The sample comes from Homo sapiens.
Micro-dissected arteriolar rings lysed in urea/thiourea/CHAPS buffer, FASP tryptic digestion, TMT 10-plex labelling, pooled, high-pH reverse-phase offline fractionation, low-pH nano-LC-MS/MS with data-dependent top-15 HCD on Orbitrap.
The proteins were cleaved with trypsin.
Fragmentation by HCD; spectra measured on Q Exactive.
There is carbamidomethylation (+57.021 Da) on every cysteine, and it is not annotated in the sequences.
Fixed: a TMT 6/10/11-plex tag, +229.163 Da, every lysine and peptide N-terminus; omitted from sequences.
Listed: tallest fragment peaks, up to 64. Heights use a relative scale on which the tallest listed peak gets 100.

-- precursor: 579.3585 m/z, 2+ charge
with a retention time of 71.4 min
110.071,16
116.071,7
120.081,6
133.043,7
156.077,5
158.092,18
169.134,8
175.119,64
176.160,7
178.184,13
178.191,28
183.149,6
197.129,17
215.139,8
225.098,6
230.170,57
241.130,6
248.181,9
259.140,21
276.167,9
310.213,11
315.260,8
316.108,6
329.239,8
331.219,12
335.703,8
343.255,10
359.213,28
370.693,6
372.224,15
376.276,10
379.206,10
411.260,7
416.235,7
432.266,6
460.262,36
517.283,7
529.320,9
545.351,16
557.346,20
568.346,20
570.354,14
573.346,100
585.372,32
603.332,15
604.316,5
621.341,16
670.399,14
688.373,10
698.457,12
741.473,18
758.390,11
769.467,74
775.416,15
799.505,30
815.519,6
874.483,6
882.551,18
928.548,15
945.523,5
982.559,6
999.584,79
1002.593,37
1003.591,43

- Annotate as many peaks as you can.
  y1-NH3 (158.092); PV-CO internal (169.134); y1 (175.119); PV internal (197.129); TL internal (215.139); intact tag (230.170); y2-NH3 (259.140); y2 (276.167); LPV internal (310.213); a1 (331.219); b1 (359.213); y3-NH3 (372.224); TLPV internal (411.260); a2 (432.266); b2 (460.262); a3 (545.351); y5-NH3 (568.346); precursor-H2O²⁺ (570.354); b3 (573.346); y5 (585.372); b4 (670.399); y6 (698.457); a5 (741.473); b5 (769.467); y7 (799.505); b6 (882.551)

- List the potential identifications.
  1) ETLPVLTR	very strong

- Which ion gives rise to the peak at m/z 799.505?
  The identity of the m/z 799.505 peak is y7: the last 7 residues (TLPVLTR), charge 1+.

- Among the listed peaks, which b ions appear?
  b1, b2, b3, b4, b5 and b6.

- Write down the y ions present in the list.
  y1, y2, y5, y6 and y7.